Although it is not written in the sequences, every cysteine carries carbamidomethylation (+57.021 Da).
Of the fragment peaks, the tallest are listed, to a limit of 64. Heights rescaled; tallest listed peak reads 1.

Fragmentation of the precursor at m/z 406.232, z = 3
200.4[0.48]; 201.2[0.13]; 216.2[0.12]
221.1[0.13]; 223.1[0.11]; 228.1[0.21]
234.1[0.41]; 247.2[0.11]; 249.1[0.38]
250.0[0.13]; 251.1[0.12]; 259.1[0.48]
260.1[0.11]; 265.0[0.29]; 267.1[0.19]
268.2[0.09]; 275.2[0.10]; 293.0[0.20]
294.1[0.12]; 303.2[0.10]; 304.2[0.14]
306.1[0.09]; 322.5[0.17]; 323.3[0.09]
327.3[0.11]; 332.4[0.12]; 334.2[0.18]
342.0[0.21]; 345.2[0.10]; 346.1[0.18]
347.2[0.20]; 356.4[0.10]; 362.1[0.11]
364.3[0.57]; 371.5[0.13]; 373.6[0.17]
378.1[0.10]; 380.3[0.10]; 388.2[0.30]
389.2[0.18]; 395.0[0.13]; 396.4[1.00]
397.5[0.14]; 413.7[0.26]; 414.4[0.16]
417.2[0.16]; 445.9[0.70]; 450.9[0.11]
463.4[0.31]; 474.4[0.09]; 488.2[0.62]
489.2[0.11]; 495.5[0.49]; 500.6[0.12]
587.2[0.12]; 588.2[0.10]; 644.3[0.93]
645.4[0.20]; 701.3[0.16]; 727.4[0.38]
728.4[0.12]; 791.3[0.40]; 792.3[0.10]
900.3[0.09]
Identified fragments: [(228.1, "b2+"), (303.2, "y2+"), (327.3, "b3+"), (396.4, "y7++"), (417.2, "y3+"), (445.9, "y8++"), (488.2, "y4+"), (489.2, "y4+ 13C"), (495.5, "y9++"), (587.2, "y5+"), (644.3, "y6+"), (645.4, "y6+ 13C"), (791.3, "y7+"), (792.3, "y7+ 13C")]
Candidates, best first: {"NIVVM(ox)GVANKR": 0.99}
Modified residues: oxidation on M5 | Elemental formula: C51H93N17O15S | Monoisotopic mass: 1215.6758 Da | Share of listed intensity explained: 36% | Source protein: Enoyl-[acyl-carrier-protein] reductase [NADH] FabI (fabI, P54616) | Organism: Bacillus subtilis | Precursor neutral mass: 1215.674 Da | Order not shown by the fragments: N1-I2, K10-R11

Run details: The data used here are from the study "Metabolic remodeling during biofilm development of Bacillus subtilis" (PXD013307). The sample comes from Bacillus subtilis subsp. subtilis NCIB 3610 = ATCC 6051 = DSM 10. The sample: strain: NCIB 3610; material: pellicle biofilm cells; time: 28 h. The digesting enzyme was trypsin. The spectra were recorded with HCD fragmentation. Fragment m/z values are accurate only to about 0.5.